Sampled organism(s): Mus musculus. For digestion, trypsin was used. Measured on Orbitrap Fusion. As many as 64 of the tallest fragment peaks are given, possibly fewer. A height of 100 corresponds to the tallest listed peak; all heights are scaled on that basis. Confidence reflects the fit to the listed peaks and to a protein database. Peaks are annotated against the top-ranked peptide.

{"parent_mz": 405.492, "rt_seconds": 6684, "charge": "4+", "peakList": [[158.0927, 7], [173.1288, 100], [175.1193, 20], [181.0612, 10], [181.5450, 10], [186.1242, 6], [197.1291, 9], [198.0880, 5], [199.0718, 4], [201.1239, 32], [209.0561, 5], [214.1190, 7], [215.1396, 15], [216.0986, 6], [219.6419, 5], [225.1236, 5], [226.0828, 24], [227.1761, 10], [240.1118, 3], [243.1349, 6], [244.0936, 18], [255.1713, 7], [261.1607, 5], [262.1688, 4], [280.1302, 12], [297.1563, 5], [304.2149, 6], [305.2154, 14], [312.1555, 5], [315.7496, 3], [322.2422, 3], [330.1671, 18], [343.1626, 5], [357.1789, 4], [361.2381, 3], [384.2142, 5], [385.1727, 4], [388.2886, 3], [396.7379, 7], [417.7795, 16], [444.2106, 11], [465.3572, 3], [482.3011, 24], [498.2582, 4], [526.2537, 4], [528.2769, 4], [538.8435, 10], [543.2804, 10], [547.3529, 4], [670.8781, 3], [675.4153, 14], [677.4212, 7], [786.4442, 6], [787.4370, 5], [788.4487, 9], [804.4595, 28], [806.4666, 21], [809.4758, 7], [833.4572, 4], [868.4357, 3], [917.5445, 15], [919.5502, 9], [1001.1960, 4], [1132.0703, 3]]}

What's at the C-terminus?
It is arginine (R).

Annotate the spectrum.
{"158.0927": "y1-NH3", "173.1288": "a2", "175.1193": "y1", "186.1242": "internal-NV-CO", "201.1239": "b2", "214.1190": "internal-NV", "215.1396": "internal-LE-CO", "216.0986": "internal-EN-CO", "225.1236": "internal-LE-H2O", "226.0828": "internal-EN-H2O", "243.1349": "internal-LE", "244.0936": "internal-EN", "304.2149": "y2^2+", "305.2154": "intact tag", "312.1555": "b3-H2O", "330.1671": "b3", "343.1626": "internal-ENV", "357.1789": "internal-LEN", "361.2381": "y3^2+", "417.7795": "y4^2+", "444.2106": "b4", "482.3011": "y5^2+", "526.2537": "b5-NH3", "538.8435": "y6^2+", "543.2804": "b5", "547.3529": "internal-NK[TMTpro]"}

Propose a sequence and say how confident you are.
SLENVLEINK[TMTpro]R
Chance of being right: 99%

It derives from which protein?
Disks large homolog 4 (Dlg4, Q62108), residues 654 to 664.